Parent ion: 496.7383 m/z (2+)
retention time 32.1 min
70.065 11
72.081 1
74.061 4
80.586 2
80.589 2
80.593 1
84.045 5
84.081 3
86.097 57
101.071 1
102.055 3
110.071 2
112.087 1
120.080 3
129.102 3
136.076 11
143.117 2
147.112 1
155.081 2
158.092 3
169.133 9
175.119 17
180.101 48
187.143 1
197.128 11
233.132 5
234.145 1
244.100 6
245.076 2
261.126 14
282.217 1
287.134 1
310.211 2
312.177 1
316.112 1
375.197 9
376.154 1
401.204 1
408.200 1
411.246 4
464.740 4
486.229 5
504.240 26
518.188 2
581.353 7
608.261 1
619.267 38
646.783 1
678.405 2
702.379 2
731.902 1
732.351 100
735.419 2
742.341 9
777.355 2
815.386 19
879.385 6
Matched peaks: 84.05 -> immonium E-H2O; 86.10 -> immonium L/I; 102.06 -> immonium E; 112.09 -> immonium R-NH3; 158.09 -> y1-NH3+; 175.12 -> y1+; 197.13 -> b2-CH4SO+; 233.13 -> a2+; 245.08 -> internal-DE; 261.13 -> b2+; 287.13 -> y2-NH3+; 310.21 -> b3-CH4SO+; 316.11 -> internal-DEA; 375.20 -> y3+; 376.15 -> internal-M[Oxidation]LD; 464.74 -> parent-CH4SO++; 486.23 -> y4-H2O+; 504.24 -> y4+; 619.27 -> y5+; 732.35 -> y6+; 815.39 -> y7-CH4SO+; 879.39 -> y7+
Likeliest peptide: LM[Oxidation]LDEAER (secure, 99%)
PTMs: oxidation on M2 | Calculated mass: 991.4644 Da | From protein: T-complex protein 1 subunit delta (G4VHD9) | Position in protein: 393-400 | Measured neutral mass: 991.462 Da

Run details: The sample was obtained from Schistosoma mansoni. Recorded for this sample: material: esophageal fragment of adult worm; time: adult, 45 days after mouse infection. The digesting enzyme was trypsin. The mass spectrometer used for acquisition was Q Exactive HF.